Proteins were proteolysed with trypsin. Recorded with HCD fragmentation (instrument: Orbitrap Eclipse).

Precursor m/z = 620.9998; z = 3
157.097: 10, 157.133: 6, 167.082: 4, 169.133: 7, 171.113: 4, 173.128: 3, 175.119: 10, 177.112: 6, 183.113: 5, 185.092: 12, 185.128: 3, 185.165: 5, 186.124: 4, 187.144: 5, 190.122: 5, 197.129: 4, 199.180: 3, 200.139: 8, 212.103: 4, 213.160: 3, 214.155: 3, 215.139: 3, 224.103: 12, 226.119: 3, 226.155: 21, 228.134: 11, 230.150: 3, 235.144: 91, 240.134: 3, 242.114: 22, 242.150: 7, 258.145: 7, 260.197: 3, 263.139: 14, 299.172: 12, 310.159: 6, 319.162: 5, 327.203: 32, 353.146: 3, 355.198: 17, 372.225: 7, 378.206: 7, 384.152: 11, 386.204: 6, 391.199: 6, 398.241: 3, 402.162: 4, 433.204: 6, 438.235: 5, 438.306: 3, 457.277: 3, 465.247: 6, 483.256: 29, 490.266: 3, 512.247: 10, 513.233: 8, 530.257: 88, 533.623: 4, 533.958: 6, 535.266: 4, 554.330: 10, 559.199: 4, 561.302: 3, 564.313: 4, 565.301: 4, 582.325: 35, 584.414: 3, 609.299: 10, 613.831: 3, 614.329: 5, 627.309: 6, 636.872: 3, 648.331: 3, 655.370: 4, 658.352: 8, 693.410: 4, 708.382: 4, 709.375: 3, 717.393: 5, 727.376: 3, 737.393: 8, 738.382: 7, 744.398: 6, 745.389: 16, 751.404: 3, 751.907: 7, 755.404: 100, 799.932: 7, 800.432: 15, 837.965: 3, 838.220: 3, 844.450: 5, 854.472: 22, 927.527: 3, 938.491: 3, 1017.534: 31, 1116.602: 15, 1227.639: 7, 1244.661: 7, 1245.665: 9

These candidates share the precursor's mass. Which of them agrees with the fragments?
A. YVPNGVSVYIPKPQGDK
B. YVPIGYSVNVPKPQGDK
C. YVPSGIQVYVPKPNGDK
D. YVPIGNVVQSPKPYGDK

Best fit: C
Match counts for b and y ions: 5 for A, 5 for B, 16 for C and 5 for D.

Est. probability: 0.99
Marked peaks:
m/z 157.097: internal PS-CO
m/z 167.082: internal PS-H2O
m/z 169.133: internal VP-CO
m/z 171.113: internal GI
m/z 185.092: internal PS
m/z 197.129: internal VP
m/z 200.139: internal QV-CO
m/z 212.103: internal PN
m/z 214.155: internal IQ-CO
m/z 224.103: internal PSG-H2O
m/z 226.155: internal PK
m/z 228.134: internal QV
m/z 235.144: a2
m/z 240.134: internal SGI-H2O
m/z 242.114: internal PSG
m/z 242.150: internal IQ
m/z 258.145: internal SGI
m/z 263.139: b2
m/z 299.172: internal GIQ
m/z 319.162: y3
m/z 355.198: internal PSGI
m/z 378.206: y7 2+
m/z 384.152: internal PNGD
m/z 386.204: internal SGIQ
m/z 391.199: internal QVY
m/z 398.241: internal GIQV
m/z 433.204: y4
m/z 483.256: internal PSGIQ
m/z 490.266: internal QVYV
m/z 512.247: y5-H2O
m/z 513.233: y5-NH3
m/z 530.257: y5
m/z 533.623: y15 3+
m/z 533.958: y15 3+ iso1
m/z 582.325: internal PSGIQV
m/z 609.299: internal PKPNGD
m/z 613.831: y11-H2O 2+
m/z 614.329: y11-NH3 2+
m/z 658.352: y6
m/z 717.393: a7
m/z 727.376: b7-H2O
m/z 737.393: y7-H2O
m/z 738.382: y7-NH3
m/z 745.389: b7
m/z 751.404: y14 2+
m/z 755.404: y7
m/z 799.932: y15 2+
m/z 800.432: b15 2+
m/z 844.450: b8
m/z 854.472: y8
m/z 1017.534: y9
m/z 1116.602: y10
m/z 1227.639: y11-NH3
m/z 1244.661: y11
m/z 1245.665: y11 iso1